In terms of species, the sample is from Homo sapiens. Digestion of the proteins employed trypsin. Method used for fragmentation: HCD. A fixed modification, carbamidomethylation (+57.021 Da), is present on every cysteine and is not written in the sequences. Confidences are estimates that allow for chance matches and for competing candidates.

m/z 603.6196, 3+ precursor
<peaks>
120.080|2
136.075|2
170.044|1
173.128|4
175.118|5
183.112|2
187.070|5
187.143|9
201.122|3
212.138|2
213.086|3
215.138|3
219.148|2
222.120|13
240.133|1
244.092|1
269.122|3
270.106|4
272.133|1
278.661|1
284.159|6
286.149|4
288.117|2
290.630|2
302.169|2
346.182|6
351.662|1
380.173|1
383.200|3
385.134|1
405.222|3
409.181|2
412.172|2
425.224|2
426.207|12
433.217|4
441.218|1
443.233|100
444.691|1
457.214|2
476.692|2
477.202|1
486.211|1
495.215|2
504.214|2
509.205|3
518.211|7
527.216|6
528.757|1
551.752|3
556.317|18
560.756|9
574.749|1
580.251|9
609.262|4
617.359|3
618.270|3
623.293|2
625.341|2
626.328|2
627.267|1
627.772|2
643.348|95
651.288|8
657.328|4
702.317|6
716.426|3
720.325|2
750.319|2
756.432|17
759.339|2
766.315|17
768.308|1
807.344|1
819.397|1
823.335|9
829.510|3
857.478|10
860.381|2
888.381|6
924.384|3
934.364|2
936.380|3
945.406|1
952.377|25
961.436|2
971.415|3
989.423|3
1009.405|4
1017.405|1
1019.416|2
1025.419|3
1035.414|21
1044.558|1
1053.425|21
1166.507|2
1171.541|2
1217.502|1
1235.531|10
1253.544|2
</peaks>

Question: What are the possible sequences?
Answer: REFM(ox)ADGETISLPGNR
Match confidence: secure, 99%

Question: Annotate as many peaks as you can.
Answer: 120.080 = imm(F); 173.128 = int. IS-CO; 175.118 = y1; 183.112 = int. IS-H2O; 187.070 = int. AD; 187.143 = int. TI-CO; 201.122 = int. IS; 215.138 = int. TI; 222.120 = y4++; 244.092 = int. ADG; 269.122 = b2-NH3; 270.106 = int. GET-H2O; 272.133 = y2-NH3; 278.661 = y5++; 284.159 = int. TIS-H2O; 286.149 = b2; 288.117 = int. GET; 290.630 = b4++; 302.169 = int. TIS; 346.182 = y3; 405.222 = a3; 412.172 = b7++; 425.224 = y4-H2O; 426.207 = y4-NH3; 433.217 = b3; 443.233 = y4; 476.692 = b8++; 518.211 = b9-H2O++; 527.216 = b9++; 556.317 = y5; 574.749 = b10-H2O++; 580.251 = b4; 618.270 = b11-H2O++; 623.293 = a5; 625.341 = y6-H2O; 626.328 = y6-NH3; 627.267 = b11++; 627.772 = b11++ 13C; 643.348 = y6; 651.288 = b5; 702.317 = b6-CH4SO; 756.432 = y7; 759.339 = b7-CH4SO; 766.315 = b6; 823.335 = b7; 857.478 = y8; 888.381 = b8-CH4SO; 924.384 = a8; 934.364 = b8-H2O; 952.377 = b8; 989.423 = b9-CH4SO; 1035.414 = b9-H2O; 1053.425 = b9; 1166.507 = b10; 1235.531 = b11-H2O; 1253.544 = b11

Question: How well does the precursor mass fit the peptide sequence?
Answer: That is an error of -8.5 ppm, since the calculated m/z is 603.6247.

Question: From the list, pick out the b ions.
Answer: b2, b3, b4, b5, b6, b7, b8, b9, b10 and b11.